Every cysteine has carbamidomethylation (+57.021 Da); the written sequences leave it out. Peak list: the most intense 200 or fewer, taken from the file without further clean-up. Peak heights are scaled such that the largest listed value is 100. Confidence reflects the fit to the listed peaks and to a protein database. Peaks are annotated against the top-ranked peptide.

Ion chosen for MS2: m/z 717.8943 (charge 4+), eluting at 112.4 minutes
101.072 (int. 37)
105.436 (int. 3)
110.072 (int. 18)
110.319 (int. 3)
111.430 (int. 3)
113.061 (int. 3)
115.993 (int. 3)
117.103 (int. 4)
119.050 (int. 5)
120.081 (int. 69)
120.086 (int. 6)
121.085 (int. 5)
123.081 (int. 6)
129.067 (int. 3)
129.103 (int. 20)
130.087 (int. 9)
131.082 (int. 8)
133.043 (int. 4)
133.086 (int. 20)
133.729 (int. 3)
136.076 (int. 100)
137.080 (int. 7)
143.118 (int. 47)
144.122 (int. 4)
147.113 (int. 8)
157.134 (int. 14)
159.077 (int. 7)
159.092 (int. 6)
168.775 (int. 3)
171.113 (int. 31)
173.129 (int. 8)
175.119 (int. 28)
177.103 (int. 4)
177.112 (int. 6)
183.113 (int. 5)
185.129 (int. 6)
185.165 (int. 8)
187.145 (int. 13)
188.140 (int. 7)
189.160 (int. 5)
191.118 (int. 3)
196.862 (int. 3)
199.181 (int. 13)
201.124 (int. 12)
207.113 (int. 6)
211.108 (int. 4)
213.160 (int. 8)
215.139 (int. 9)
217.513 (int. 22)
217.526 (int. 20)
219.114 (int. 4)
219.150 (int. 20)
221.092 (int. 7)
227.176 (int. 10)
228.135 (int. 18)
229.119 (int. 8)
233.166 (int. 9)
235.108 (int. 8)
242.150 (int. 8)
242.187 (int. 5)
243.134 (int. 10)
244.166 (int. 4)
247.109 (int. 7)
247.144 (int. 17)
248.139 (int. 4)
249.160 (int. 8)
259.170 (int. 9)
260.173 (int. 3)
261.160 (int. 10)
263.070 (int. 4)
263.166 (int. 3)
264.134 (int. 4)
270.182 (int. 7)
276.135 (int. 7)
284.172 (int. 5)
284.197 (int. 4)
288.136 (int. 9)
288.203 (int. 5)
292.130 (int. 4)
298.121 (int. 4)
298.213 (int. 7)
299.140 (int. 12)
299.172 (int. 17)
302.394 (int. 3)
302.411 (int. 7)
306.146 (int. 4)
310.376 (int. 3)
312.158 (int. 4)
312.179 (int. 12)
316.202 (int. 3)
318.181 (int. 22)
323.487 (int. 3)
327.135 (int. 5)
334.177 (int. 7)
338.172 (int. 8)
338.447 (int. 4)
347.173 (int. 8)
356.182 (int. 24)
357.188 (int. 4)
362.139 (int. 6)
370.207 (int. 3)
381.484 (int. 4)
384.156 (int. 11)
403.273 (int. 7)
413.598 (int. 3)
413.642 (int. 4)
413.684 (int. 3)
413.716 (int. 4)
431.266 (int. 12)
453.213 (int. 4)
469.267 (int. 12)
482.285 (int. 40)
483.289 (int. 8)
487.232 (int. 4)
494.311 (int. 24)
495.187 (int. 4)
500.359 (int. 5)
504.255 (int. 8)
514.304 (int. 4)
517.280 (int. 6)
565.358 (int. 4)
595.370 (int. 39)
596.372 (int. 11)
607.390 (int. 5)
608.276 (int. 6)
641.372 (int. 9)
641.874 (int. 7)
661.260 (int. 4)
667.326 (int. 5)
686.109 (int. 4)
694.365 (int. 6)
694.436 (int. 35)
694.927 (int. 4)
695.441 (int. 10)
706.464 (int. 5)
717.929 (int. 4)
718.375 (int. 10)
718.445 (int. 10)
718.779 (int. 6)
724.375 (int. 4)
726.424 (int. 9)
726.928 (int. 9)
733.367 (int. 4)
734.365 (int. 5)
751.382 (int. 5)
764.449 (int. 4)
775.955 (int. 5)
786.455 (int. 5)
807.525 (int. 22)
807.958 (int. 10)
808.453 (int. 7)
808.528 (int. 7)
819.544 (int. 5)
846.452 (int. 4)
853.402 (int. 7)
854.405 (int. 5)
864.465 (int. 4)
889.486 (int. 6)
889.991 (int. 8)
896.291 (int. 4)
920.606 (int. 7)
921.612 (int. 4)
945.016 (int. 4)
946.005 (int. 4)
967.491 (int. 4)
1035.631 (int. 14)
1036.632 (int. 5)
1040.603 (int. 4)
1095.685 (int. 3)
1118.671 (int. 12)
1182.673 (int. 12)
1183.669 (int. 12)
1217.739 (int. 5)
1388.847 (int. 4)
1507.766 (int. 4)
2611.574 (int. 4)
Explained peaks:
101.072,Q immonium
110.072,H immonium
120.081,F immonium
121.085,F immonium isotope
131.082,int. AS-CO
136.076,Y immonium
137.080,Y immonium isotope
143.118,a2+
144.122,a2+ isotope
159.077,int. AS
171.113,b2+
175.119,y1+
185.165,int. IV-CO
191.118,int. FA-CO
199.181,int. LL-CO
201.124,int. DL-CO
207.113,int. SF-CO
213.160,int. IV
219.114,int. FA
221.092,int. YG
227.176,int. LL
228.135,int. VQ
229.119,int. DL
233.166,int. FI-CO
235.108,int. SF
242.150,int. LQ
247.109,int. VM[+15.9949]
248.139,int. QF-CO
261.160,int. FI
263.070,int. M[+15.9949]D
264.134,int. QY-CO
270.182,int. GLV
276.135,int. QF
284.197,int. LGL
288.136,int. FAS-H2O
292.130,int. QY
299.140,int. YY-CO
299.172,b3+
306.146,int. FAS
312.179,y2+
327.135,int. YY
334.177,int. YGL
347.173,int. QFA
362.139,int. VM[+15.9949]D
384.156,int. YYG
453.213,int. FASF
482.285,y4+
483.289,y4+ isotope
517.280,b5+
595.370,y5+
596.372,y5+ isotope
641.372,y11++
641.874,y11++ isotope
694.436,y6+
695.441,y6+ isotope
726.424,y13++
726.928,y13++ isotope
733.367,b7-H2O+
751.382,b7+
775.955,y14-CH4SO++
807.525,y7+
807.958,y14++
808.453,y14++ isotope
808.528,y7+ isotope
846.452,b8-H2O+
864.465,b8+
889.486,y15++
889.991,y15++ isotope
920.606,y8+
921.612,y8+ isotope
945.016,y16-NH3++
1035.631,y9+
1036.632,y9+ isotope
1118.671,y10-CH4SO+
1182.673,y10+
1183.669,y10+ isotope
1217.739,y11-CH4SO+
Top candidate: GLQFASFIVQYYGLVM[+15.9949]DLLVLGLHR [confident]
Modified residues: oxidation on M16
Molecular formula: C136H210N32O34S
Calculated mass: 2867.5408 Da
Mass error: +2.5 ppm
Bonds covered: 18 of 24
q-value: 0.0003
Source protein: Pre-mRNA-processing-splicing factor 8 (PRPF8, Q6P2Q9)
Measured neutral mass: 2867.548 Da
Stretches of unproven order: G1-L2, F4-A5, S6-F7, V9-Q10, G13-L14, G22-L23

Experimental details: Organism: Homo sapiens. The sample: strain: U2OS; material: cells; treatment: MG132 (proteasome inhibitor); dose: 10 µM; time: 4 h; medium: DMEM with 10% fetal bovine serum; extract: diGly (K-ε-GG) antibody enrichment; fraction: pool P2. Digestion of the proteins employed trypsin. Precursors were fragmented using HCD; instrument: Q Exactive.